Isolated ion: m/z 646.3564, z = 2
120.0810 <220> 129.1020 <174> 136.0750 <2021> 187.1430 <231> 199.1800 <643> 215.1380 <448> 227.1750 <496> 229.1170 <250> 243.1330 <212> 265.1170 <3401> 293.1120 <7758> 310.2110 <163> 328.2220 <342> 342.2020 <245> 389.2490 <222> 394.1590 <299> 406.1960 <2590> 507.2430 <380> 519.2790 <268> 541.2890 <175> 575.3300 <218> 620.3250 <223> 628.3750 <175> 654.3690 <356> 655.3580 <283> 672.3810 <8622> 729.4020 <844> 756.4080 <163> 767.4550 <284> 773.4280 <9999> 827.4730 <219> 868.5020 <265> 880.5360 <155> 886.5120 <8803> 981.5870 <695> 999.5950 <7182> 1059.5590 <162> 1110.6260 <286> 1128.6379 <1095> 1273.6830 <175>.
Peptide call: YEIITPWRLT
Estimated confidence: 0.99
Competing matches: -
Calculated monoisotopic mass: 1290.6972 Da
Backbone bonds with an ion: 8 of 9
Source protein: Disintegrin and metalloproteinase domain-containing protein 9 (ADAM9, Q13443)
Location: 43-52
Order not fixed by the main ion series: L9-T10
Marked peaks: 389.2490 y3, 575.3300 y4, 672.3810 y5, 773.4280 y6, 886.5120 y7, 999.5950 y8, 1128.6379 y9, 293.1120 b2, 406.1960 b3, 519.2790 b4, 620.3250 b5, 1059.5590 b8, 215.1380 y2-H2O, 654.3690 y5-H2O, 655.3580 y5-NH3, 756.4080 y6-NH3, 868.5020 y7-H2O, 981.5870 y8-H2O, 1110.6260 y9-H2O, 265.1170 a2, 199.1800 II-CO internal, 227.1750 II internal, 243.1330 EI internal, 310.2110 IIT-H2O internal, 328.2220 IIT internal, 541.2890 TPWR internal, 136.0750 Imm-Y

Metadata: Recorded for this sample: organism: Homo sapiens infected with Mycobacterium bovis BCG; strain: THP-1; material: macrophage-like cells (PMA-differentiated); treatment: infection with BCG-GFP; extract: HLA class I-bound peptides (W6/32 immunoprecipitation); fraction: pooled even HPLC fractions. The peptides under study were measured in the absence of a protease digestion step. The mass spectrometer was Orbitrap Fusion Lumos.